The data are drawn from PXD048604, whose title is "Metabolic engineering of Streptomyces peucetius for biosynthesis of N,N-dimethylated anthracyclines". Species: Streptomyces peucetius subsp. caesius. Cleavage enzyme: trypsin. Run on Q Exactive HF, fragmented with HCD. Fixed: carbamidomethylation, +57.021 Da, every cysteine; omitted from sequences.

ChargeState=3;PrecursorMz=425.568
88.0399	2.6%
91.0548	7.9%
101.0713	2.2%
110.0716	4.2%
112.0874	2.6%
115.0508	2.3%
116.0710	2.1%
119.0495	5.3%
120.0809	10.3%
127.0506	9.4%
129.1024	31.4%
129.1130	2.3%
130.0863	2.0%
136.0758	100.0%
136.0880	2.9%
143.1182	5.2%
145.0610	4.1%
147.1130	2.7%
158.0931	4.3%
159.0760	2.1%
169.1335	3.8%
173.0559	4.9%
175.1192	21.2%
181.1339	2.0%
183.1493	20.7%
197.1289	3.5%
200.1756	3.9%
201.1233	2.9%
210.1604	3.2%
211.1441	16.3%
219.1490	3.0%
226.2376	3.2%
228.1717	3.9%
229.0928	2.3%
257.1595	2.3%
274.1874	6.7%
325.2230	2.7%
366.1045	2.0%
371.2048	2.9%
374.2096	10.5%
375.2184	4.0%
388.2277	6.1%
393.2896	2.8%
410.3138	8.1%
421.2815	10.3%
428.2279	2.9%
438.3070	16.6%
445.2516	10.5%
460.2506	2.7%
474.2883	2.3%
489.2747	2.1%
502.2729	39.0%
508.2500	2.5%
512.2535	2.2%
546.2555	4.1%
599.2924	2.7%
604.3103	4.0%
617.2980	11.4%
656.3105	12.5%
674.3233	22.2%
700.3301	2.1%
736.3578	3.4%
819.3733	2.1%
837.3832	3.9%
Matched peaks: 175.12 is y1 | 274.19 is y2 | 388.23 is y3 | 445.25 is y4 | 502.27 is y5 | 617.30 is y6 | 674.32 is y7 | 837.38 is y8 | 228.17 is b2 | 325.22 is b3 | 438.31 is b4 | 158.09 is y1-NH3 | 257.16 is y2-NH3 | 371.20 is y3-NH3 | 428.23 is y4-NH3 | 599.29 is y6-H2O | 656.31 is y7-H2O | 819.37 is y8-H2O | 210.16 is b2-H2O | 211.14 is b2-NH3 | 421.28 is b4-NH3 | 200.18 is a2 | 410.31 is a4 | 115.05 is int(GG) | 145.06 is int(GD-CO) | 169.13 is int(VP-CO) | 173.06 is int(GD) | 197.13 is int(VP) | 229.09 is int(GGN) | 374.21 is int(PLY) | 546.26 is int(PLYGD) | 88.04 is imm. D | 112.09 is imm. R-NH3 | 129.11 is imm. R | 136.08 is imm. Y
ID: KVPLYGDGGNVR
Conf.: very strong, 99%
Runners-up: -
Elemental formula: C56H91N17O17; Theoretical neutral mass: 1273.6779 Da; Matched intensity: 71%; Cleavages seen: 10 of 11; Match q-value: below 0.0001; Taxon: Streptomyces peucetius